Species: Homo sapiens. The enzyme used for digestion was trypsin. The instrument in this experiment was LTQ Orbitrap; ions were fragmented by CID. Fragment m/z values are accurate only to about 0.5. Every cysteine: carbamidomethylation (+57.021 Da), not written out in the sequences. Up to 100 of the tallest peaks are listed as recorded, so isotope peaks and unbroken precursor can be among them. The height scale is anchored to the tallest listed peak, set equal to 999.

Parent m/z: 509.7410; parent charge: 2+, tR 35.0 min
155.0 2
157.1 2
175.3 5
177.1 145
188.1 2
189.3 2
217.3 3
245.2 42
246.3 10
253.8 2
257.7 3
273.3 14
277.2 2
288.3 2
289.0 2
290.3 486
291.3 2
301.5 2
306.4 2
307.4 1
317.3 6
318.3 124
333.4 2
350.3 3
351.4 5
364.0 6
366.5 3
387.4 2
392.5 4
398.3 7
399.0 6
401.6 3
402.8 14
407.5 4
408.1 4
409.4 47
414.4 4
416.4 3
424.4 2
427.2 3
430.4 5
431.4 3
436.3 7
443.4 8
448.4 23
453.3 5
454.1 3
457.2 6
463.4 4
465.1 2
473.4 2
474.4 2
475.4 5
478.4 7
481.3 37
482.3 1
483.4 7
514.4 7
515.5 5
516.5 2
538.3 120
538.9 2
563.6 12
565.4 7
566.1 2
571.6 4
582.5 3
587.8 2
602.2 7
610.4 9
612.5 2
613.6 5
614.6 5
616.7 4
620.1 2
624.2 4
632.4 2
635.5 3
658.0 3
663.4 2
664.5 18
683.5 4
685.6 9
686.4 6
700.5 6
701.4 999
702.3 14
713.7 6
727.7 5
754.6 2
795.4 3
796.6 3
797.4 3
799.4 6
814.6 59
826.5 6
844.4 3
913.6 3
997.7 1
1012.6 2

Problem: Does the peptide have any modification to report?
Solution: Yes, oxidation on M1.

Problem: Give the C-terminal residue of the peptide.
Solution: R, that is, arginine.

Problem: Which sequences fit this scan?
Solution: M[+15.9949]GLSPNLDR [95%]

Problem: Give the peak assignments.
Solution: y6 (701.4); y7 (814.6); b3 (318.3); a2 (177.1); y2 or a3 (290.3); y6 isotope (702.3)

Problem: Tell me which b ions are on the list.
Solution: b3.

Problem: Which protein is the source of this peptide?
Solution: Isoform 3 of Mitochondrial dynamics protein MID49 (MIEF2, Q96C03-3), residues 1 to 9.

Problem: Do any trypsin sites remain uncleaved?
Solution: None present.

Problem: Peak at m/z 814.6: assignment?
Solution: m/z 814.6 corresponds to y7, i.e. the last 7 residues (LSPNLDR), charge 1+.